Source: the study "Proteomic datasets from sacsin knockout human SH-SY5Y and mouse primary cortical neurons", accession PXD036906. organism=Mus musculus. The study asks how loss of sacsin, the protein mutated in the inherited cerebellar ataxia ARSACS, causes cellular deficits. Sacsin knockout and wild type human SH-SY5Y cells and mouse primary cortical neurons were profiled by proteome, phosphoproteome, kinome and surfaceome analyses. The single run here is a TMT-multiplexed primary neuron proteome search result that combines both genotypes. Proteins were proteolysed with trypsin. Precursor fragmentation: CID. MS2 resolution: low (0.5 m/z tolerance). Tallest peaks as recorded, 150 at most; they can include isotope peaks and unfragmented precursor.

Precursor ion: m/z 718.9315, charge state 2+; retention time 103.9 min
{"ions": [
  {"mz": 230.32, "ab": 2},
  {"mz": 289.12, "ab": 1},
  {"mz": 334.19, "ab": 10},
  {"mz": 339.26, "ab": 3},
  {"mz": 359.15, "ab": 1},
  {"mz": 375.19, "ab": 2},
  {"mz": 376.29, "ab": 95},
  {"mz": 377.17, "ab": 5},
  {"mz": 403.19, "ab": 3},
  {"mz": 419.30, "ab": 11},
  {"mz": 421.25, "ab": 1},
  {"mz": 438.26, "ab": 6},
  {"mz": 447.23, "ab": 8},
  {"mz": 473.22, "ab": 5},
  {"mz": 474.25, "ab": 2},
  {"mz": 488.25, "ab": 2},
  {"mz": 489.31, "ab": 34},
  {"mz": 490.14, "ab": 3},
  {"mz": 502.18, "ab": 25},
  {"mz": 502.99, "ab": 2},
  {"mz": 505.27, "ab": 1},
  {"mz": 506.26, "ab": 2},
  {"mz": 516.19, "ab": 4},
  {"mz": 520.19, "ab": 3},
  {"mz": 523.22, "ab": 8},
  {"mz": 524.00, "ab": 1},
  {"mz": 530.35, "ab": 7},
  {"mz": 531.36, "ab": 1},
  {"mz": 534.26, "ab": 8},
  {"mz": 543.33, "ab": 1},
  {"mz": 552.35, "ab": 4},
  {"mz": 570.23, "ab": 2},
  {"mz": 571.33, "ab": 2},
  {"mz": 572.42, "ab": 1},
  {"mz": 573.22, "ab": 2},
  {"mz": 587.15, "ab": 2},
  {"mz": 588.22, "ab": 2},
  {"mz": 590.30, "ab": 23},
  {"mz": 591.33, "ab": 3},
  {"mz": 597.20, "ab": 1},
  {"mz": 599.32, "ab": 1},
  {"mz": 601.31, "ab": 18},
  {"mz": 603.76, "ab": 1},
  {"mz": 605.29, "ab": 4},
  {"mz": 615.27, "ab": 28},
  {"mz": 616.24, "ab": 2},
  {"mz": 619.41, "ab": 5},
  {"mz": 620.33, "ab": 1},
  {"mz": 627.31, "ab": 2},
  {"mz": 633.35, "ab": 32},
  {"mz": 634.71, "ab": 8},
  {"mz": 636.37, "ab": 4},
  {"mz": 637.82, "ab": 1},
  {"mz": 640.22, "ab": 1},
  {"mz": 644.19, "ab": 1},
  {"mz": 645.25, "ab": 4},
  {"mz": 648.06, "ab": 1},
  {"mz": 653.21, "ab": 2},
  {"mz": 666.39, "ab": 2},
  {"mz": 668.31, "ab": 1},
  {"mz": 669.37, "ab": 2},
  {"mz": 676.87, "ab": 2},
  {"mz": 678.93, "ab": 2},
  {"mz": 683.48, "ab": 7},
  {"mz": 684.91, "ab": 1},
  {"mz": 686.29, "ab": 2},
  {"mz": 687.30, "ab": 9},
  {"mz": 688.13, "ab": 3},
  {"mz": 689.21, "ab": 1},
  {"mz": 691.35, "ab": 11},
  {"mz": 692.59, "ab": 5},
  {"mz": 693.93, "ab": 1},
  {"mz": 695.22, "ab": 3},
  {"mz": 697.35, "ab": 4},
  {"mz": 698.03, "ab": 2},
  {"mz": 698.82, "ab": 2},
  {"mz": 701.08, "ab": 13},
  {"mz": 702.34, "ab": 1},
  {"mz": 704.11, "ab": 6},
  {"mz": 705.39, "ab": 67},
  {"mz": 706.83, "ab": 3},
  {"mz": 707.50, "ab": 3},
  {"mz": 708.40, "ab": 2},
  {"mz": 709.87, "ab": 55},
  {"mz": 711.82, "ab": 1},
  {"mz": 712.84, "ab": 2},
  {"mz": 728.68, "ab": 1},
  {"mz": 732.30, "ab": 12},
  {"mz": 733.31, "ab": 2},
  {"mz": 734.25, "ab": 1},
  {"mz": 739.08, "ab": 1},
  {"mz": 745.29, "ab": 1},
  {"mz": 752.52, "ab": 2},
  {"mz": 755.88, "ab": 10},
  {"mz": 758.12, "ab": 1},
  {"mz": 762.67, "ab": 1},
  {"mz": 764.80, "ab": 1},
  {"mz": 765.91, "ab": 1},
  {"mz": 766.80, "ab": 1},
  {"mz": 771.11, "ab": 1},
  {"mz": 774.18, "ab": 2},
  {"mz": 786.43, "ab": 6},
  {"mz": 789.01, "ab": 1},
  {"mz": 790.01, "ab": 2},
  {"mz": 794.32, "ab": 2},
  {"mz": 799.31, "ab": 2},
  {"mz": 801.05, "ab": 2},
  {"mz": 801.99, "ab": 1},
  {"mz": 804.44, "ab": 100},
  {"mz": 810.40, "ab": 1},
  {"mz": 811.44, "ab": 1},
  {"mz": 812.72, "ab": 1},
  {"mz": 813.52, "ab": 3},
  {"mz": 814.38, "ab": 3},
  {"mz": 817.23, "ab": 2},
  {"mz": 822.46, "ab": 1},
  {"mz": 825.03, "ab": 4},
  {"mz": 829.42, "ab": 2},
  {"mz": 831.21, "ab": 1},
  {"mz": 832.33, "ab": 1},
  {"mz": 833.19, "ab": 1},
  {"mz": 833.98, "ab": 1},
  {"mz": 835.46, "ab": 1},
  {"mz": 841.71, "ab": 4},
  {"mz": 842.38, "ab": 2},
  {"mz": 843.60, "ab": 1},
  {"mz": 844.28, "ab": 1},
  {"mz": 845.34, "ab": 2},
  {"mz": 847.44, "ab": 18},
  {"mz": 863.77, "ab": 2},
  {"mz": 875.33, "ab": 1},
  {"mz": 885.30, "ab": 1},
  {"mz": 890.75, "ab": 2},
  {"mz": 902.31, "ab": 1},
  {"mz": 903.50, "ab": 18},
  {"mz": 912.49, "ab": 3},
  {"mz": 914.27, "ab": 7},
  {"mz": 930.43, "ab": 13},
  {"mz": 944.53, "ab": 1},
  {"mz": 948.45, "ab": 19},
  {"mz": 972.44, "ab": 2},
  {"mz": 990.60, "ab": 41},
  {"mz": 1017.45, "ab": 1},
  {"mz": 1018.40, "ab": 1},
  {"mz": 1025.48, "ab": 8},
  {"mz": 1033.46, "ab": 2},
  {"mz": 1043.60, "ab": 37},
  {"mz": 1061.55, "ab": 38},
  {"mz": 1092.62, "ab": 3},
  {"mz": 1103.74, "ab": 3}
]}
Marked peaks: y1 376.29 | y2 489.31 | y3 590.30 | y4 705.39 | y5 804.44 | y6 903.50 | y7 990.60 | y8 1103.74 | y8²⁺ 552.35 | b3 334.19 | b4 447.23 | b5 534.26 | b6 633.35 | b7 732.30 | b8 847.44 | b9 948.45 | b10 1061.55 | y4-H2O 687.30 | y5-H2O 786.43 | b5-H2O 516.19 | b6-H2O 615.27 | b8-H2O 829.42 | b9-H2O 930.43 | b10-H2O 1043.60 | a4 419.30 | a6 605.29 | precursor-H2O²⁺ 709.87 | y1+i 377.17 | y2+i 490.14 | y3+i 591.33 | b6-H2O+i 616.24 | y4-H2O+i 688.13 | b7+i 733.31
Match: LGYISVVDTLK(+229.16), confident, 99%
Mods: a TMT 6/10/11-plex tag on K11
Matched intensity: 69%
Cleavages seen: 8 of 10
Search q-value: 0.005
Observed mass: 1435.848 Da
Order not fixed by the main ion series: L1-Y3